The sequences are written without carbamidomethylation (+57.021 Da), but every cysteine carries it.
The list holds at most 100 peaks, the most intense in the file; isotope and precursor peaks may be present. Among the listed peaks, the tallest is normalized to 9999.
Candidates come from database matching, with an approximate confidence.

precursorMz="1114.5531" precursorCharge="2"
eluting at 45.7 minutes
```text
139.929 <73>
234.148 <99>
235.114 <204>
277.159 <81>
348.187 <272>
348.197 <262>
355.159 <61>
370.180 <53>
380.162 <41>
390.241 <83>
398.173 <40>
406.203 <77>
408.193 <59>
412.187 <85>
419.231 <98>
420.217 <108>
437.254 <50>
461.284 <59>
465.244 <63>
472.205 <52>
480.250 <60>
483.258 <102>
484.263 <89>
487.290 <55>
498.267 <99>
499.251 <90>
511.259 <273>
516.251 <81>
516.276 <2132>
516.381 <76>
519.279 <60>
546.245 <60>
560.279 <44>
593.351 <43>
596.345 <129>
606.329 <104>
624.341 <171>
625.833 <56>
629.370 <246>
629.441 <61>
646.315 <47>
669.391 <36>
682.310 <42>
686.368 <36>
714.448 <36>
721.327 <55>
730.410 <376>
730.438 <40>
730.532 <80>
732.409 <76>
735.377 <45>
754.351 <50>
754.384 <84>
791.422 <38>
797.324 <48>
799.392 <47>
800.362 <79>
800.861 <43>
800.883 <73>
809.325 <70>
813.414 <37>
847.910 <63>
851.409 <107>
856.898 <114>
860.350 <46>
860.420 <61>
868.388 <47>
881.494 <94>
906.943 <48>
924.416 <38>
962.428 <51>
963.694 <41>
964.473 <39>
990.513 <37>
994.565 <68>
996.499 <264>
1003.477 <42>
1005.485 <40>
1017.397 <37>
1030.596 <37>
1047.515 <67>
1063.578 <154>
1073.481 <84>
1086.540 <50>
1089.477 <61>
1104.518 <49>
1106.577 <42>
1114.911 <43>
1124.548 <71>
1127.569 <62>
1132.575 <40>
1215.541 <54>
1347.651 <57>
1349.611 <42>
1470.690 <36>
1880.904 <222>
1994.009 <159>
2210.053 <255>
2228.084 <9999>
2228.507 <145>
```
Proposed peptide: SFLYIEKDQDCVTLPANSK
Estimated confidence: 99%
Modifications: only the fixed ones | Formula: C98H154N24O33S | Theoretical neutral mass: 2227.0831 Da | Bonds covered: 13 of 18 | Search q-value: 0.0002 | Order taken from the database: S1-F2, E6-K7, D10-V12, S18-K19
Fragment ions: y2 = 234.148 | y3 = 348.187 | b3 = 348.197 | LYI internal = 390.241 | y4 = 419.231 | a4 = 483.258 | y5-H2O = 498.267 | y5-NH3 = 499.251 | b4 = 511.259 | y5 = 516.276 | LYIE internal = 519.279 | a5 = 596.345 | b5-H2O = 606.329 | b5 = 624.341 | y6 = 629.370 | y7 = 730.410 | b6-H2O = 735.377 | b13(2+) = 800.362 | b13(2+) M+1 = 800.861 | b14-H2O(2+) = 847.910 | b14(2+) = 856.898 | b7 = 881.494 | b8 = 996.499 | y10-H2O = 1086.540 | y10 = 1104.518 | b9 = 1124.548 | b16 = 1880.904 | y17 = 1994.009 | parent = 2228.084

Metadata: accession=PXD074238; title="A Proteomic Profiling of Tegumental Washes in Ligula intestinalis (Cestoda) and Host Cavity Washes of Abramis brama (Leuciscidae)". Sample conditions: extract: PBS wash with protease inhibitors. Protease used: trypsin. The experiment used timsTOF Pro as its mass spectrometer.